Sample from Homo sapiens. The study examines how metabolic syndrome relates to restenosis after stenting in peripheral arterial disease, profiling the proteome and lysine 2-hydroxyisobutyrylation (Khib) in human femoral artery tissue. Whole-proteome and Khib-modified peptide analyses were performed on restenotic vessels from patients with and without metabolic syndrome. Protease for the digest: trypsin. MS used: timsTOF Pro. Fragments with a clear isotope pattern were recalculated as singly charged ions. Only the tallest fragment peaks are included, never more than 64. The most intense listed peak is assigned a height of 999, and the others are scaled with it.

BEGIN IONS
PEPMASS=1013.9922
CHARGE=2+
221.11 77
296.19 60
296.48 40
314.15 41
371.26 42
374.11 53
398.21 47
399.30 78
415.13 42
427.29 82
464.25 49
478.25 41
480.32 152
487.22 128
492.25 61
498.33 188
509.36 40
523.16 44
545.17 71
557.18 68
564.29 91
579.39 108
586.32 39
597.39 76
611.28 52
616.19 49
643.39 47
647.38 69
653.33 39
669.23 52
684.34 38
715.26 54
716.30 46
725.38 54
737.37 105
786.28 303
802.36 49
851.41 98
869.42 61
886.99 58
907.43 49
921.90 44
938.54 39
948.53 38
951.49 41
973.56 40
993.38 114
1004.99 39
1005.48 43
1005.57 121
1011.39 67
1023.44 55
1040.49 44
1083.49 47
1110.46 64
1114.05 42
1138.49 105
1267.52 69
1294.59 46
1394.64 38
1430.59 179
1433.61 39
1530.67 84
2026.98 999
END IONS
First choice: ITVIAVYEDGDGGHLTGN(-nh3)GR, probability 35%; alternatively other, probability 65%
Explained peaks: 296.19 -> b3-H2O+, 427.29 -> b4+, 480.32 -> b5-H2O+, 487.22 -> y5+, 498.33 -> b5+, 579.39 -> b6-H2O+, 597.39 -> b6+, 737.37 -> y7+, 851.41 -> y9+, 1004.99 -> precursor-H2O++, 1005.48 -> precursor-NH3++, 1023.44 -> y11+, 1138.49 -> y12+, 1267.52 -> y13+, 1430.59 -> y14+, 2026.98 -> precursor+